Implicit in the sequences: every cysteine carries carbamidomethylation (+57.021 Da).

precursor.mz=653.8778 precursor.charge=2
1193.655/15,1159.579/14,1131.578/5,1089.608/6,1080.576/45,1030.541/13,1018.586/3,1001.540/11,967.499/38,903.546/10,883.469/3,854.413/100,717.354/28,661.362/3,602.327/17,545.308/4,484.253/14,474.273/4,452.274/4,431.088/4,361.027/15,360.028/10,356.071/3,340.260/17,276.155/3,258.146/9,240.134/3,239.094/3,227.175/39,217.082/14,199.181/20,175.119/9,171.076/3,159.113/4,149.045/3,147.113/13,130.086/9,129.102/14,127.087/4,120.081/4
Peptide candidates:
#1 LLLLHDQGLER | almost certain
Mods: none
Chemical formula: C58H99N17O17
Theoretical neutral mass: 1305.7405 Da
Precursor mass error: +0.4 ppm
Intensity explained: 63%
Backbone bonds with an ion: 7 of 10
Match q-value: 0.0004
Neutral mass: 1305.741 Da
Stretches of unproven order: Q7-E10
Annotated peaks:
175.119	y1
199.181	a2
227.175	b2
340.260	b3
484.253	y8²⁺
602.327	y5
717.354	y6
854.413	y7
967.499	y8
1080.576	y9
1193.655	y10

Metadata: The study covers Spodoptera frugiperda and Trichoplusia ni. Recorded for this sample: strain: High Five; material: cells; extract: tryptic peptides, high pH reversed-phase prefractionated; method: MaxQuant Andromeda peak list, HCD FTMS. The peptides come from proteins digested with trypsin. The software merged each recognised isotope cluster into one peak at charge 1.